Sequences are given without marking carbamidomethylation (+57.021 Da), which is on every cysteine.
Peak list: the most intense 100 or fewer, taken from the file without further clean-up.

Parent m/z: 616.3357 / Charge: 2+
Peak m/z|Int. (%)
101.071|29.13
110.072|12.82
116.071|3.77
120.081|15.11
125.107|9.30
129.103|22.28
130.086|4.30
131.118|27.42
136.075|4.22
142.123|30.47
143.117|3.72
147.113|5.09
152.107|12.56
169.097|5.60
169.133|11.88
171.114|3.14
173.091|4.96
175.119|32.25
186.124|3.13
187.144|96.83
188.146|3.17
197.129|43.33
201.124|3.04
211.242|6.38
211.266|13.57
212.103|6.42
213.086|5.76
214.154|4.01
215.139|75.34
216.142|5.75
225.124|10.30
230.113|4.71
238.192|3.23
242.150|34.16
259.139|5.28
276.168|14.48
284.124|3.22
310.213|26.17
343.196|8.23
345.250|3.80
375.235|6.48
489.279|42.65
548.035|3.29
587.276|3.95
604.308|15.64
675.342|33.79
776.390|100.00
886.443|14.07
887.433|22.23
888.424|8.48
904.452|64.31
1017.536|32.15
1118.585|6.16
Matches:
#1 LTIQTADNVTR (prob. 99%)
Modified residues: none; Precursor mass error: +0.0 ppm; Explained intensity: 76%; Bond coverage: 10 of 10; Protein: Periplasmic chaperone PpiD (H16_A1499, Q0KBJ0); Protein positions: 429-439; Species: Cupriavidus necator
Interpreted peaks: y_1 at 175.119, y_2 at 276.168, y_3 at 375.235, y_4 at 489.279, y_5 at 604.308, y_6 at 675.342, y_7 at 776.390, y_8 at 904.452, y_9 at 1017.536, y_10 at 1118.585, b_2 at 215.139, y_2-NH3 at 259.139, y_5-NH3 at 587.276, y_8-H2O at 886.443, y_8-NH3 at 887.433, b_2-H2O at 197.129, b_3-H2O at 310.213, a_2 at 187.144, internal TA at 173.091, internal VT at 201.124, internal QT-H2O at 212.103, internal IQ-CO at 214.154, internal QT at 230.113, internal IQ at 242.150, internal TIQ at 343.196, Imm-Q at 101.071, a_2 isotope at 188.146, b_2 isotope at 216.142

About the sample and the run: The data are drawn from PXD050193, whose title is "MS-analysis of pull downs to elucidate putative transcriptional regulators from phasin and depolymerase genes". The sample is from Cupriavidus necator H16. Recorded for this sample: strain: Re2058/pCB113 (derived from H16); material: promoter pull-down eluate from crude protein extract; medium: mineral salts medium with canola oil and urea; treatment: promoter DNA pull-down. Protein cleavage by trypsin. Acquisition instrument: Q Exactive HF. Multiply charged fragments may be listed at their singly charged m/z, since the data were charge-deconvoluted.